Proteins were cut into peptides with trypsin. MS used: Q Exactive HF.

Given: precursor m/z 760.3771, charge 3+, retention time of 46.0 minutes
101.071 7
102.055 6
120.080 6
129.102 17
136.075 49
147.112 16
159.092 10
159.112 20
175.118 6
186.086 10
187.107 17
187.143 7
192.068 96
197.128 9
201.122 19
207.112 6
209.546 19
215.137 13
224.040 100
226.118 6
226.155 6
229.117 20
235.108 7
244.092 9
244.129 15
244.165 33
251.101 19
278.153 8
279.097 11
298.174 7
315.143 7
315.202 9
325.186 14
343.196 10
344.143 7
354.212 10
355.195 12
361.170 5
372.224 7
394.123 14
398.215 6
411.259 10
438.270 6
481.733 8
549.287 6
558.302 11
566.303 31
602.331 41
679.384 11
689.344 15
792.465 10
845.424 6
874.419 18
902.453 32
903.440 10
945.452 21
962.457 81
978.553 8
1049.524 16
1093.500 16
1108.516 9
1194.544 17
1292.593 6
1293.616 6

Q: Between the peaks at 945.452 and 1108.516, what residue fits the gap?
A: Difference 163.064, in line with tyrosine (Y) (residue mass 163.063).

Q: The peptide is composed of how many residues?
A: 21 residues long.

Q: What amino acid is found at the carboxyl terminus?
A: The residue is lysine (K).

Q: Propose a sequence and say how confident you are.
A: SVGVLQGTTQEAYANAMWQPK [almost certain]

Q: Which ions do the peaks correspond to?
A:
* 147.11 = y1 +K
* 244.17 = y2 +P
* 372.22 = y3 +Q
* 558.30 = y4 +W
* 689.34 = y5 +M
* 874.42 = y7 +NA
* 945.45 = y8 +A
* 1108.52 = y9 +Y
* 187.11 = b2 +SV
* 244.13 = b3 +G
* 343.20 = b4 +V
* 129.10 = y1-H2O
* 226.16 = y2-H2O
* 354.21 = y3-H2O
* 355.20 = y3-NH3
* 226.12 = b3-H2O
* 325.19 = b4-H2O
* 438.27 = b5-H2O
* 159.11 = a2
* 315.20 = a4
* 101.07 = imm(Q)
* 102.06 = imm(E)
* 136.08 = imm(Y)
* 159.09 = imm(W)
Likely also present: DYDFSVLLPAHNK, 2+, precursor 759.88. Ions: b2 279.10, b3 394.12, y3 398.22, y5 566.30, y6 679.38, y7 792.47